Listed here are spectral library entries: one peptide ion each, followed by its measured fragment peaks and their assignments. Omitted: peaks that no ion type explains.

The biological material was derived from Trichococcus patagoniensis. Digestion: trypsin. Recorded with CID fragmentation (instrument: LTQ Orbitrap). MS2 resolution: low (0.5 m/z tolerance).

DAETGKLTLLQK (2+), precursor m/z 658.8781
257.02		8 (y2-H2O)
275.05		15 (y2)
315.81		6 (b3)
388.36		14 (y3)
456.08		13 (b5-H2O)
474.15		5 (b5)
501.18		66 (y4)
556.89		31 (y10-H2O²⁺)
565.79		33 (y10²⁺)
592.49		18 (y11-H2O²⁺)
601.35		88 (y11²⁺)
649.96		100 (prec-H2O²⁺)
697.36		9 (y6-H2O or b7-H2O)
715.40		68 (y6)
816.49		8 (b8)
900.41		54 (y8)
911.21		10 (b9-H2O)
929.19		30 (b9)
1001.40		60 (y9)
1024.22		10 (b10-H2O)
1042.47		34 (b10)
1130.48		11 (y10)
1152.38		14 (b11-H2O)
1170.25		43 (b11)
Est. probability: 99%